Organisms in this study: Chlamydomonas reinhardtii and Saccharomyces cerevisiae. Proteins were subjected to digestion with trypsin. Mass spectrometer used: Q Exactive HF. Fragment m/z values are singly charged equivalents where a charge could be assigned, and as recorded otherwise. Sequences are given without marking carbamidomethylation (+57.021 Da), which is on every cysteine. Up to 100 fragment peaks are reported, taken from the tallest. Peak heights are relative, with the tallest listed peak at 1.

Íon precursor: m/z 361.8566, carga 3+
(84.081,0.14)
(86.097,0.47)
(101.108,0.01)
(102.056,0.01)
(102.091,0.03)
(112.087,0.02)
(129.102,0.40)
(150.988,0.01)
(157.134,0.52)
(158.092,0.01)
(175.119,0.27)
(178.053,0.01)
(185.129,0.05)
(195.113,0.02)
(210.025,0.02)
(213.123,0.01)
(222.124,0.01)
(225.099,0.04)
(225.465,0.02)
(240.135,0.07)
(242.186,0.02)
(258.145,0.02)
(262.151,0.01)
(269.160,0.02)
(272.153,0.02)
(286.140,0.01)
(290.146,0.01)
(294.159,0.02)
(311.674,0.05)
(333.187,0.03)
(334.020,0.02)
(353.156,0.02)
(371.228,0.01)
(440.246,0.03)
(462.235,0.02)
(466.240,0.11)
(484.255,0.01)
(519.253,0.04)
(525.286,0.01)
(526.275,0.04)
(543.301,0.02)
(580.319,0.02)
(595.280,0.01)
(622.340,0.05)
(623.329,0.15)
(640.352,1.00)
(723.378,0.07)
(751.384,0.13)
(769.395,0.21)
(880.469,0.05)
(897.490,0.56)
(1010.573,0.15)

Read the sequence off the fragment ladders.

Precursor m/z 361.8566, charge 3+, neutral mass 1082.548 Da.

The y ions, taken from the C-terminus, build up from water plus a proton (19.018):
y1 175.119: +156.101 = R
y2 262.151: +87.032 = S
y3 333.187: +71.036 = A
y4 462.235: +129.048 = E
y5 519.253: +57.018 = G
Step from the last y ion to MH+: 564.30 = a stretch of undetermined residues

b series, N-terminal end first, starting from the mass of a proton (1.007):
b? 466.240: +465.233 = a stretch of undetermined residues
b? 622.340: +156.100 = a mass that would fit R, or G + V
b? 751.384: +129.044 = E
What remains between the final b ion and the whole peptide (MH+, less water)? 314.16 = a mass that would fit K + W

The complement of y 519.253 lies 99.07 from b 466.240: V

What the steps support is {465.233}VGEASR; they leave the rest open.

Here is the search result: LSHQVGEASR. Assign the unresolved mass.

465.233: LSHQ, 465.234 by calculation
Whole peptide: calculated 1082.547 Da, measured 1082.548.

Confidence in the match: high, 99%
Peaks accounted for: 86.097 -> immonium L/I, 102.056 -> immonium E, 112.087 -> immonium R-NH3, 158.092 -> y(1)-NH3, 175.119 -> y(1), 262.151 -> y(2), 286.140 -> int VGE, 311.674 -> b(6)++, 333.187 -> y(3), 353.156 -> int SHQ, 462.235 -> y(4), 466.240 -> b(4), 519.253 -> y(5), 622.340 -> b(6), 723.378 -> a(7), 751.384 -> b(7)